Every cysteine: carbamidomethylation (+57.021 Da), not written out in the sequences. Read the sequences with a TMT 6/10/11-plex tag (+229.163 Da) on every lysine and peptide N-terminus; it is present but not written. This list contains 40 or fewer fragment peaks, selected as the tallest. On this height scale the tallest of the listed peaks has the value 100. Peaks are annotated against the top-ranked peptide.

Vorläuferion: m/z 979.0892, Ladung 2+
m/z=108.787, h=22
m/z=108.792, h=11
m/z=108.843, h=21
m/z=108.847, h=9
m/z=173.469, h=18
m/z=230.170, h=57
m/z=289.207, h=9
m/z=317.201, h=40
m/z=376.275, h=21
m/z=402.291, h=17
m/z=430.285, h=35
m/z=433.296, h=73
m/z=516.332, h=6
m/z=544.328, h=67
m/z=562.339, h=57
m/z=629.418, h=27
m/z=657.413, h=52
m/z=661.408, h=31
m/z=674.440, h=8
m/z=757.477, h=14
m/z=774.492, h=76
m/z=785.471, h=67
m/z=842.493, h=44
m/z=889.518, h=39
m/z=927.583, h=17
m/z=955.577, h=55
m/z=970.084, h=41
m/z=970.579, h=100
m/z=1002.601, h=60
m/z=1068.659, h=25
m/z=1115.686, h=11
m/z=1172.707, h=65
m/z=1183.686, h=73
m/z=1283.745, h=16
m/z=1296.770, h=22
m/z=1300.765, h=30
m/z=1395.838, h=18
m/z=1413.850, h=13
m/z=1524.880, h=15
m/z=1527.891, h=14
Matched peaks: intact tag (230.170), a1 (289.207), b1 (317.201), y1 (376.275), a2 (402.291), b2 (430.285), y2 (433.296), a3 (516.332), b3 (544.328), y3 (562.339), a4 (629.418), b4 (657.413), y4 (661.408), a5 (757.477), y5 (774.492), b5 (785.471), b6 (842.493), y6 (889.518), a7 (927.583), b7 (955.577), precursor-H2O 2+ (970.084), precursor-NH3 2+ (970.579), y7 (1002.601), b8 (1068.659), y8 (1115.686), y9 (1172.707), b9 (1183.686), y10-NH3 (1283.745), b10 (1296.770), y10 (1300.765), b11 (1395.838), y11 (1413.850), b12 (1524.880), y12 (1527.891)
Match: SINLQGILDLVEGK (prob. 0.99)
Matched intensity: 94%
Cleavages seen: 13 of 13
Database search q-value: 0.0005
Protein: Citrate synthase (CTHT_0010810, G0S0Q0)
Protein positions: 460-473
Species: Chaetomium thermophilum
Measured neutral mass: 1956.164 Da

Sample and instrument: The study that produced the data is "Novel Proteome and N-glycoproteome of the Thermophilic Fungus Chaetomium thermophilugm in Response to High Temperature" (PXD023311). The analysed material came from Thermochaetoides thermophila. Conditions of this sample: strain: CGMCC 3.17990; material: mycelium; medium: CCM medium; time: 3 days growth; temperature: 30, 50 and 55 °C mixed in one TMT set; fraction: 16. The protease here was trypsin. Note that the data were acquired on Q Exactive Plus with HCD fragmentation.